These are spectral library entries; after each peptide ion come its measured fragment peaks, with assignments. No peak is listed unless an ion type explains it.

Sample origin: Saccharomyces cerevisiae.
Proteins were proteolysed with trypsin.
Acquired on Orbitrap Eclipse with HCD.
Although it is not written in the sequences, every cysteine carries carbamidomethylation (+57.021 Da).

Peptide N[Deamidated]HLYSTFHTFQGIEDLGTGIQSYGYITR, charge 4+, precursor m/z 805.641
175.117 76 y1
225.097 118 a2
253.093 102 b2
276.164 113 y2
366.176 122 b3
389.249 141 y3
485.242 152 y8-18(2+)
529.246 75 b4
552.313 135 y4
609.335 508 y5
709.324 78 b12-17(2+)
717.827 224 b12(2+)
772.397 422 y6
774.372 196 b13(2+)
838.891 149 b14(2+)
859.429 949 y7
887.398 162 b15-18(2+)
896.404 701 b15(2+)
944.445 128 b25(3+)
952.945 161 b16(2+)
969.487 98 y8-18
970.467 215 y8-17
981.456 169 b17(2+)
987.486 999 y8
1022.981 86 b18-18(2+)
1051.487 303 b19-18(2+)
1060.496 172 b19(2+)
1060.996 275 b19(2+)+i
1100.588 100 y9
1101.557 79 y20-17(2+)
1157.585 183 y10
1297.634 78 y12-18
1315.652 83 y12
1377.640 73 b11
Conf.: fairly high

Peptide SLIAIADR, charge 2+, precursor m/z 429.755
173.127 839 a2
175.117 266 y1
201.123 395 b2
314.206 65 b3
361.183 169 y3
474.265 378 y4
545.303 999 y5
658.387 785 y6
Conf.: high

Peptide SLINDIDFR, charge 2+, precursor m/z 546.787
173.128 824 a2
175.118 125 y1
201.123 460 b2
228.134 68 int IN
229.119 32 int DI
314.207 33 b3
322.187 525 y2
343.161 80 int IND
411.224 37 b4-17
428.247 27 b4
437.214 135 y3
446.729 50 y7(2+)
550.297 189 y4
665.323 293 y5
762.336 93 y6-17
779.366 999 y6
875.428 55 y7-17
892.451 786 y7
Conf.: high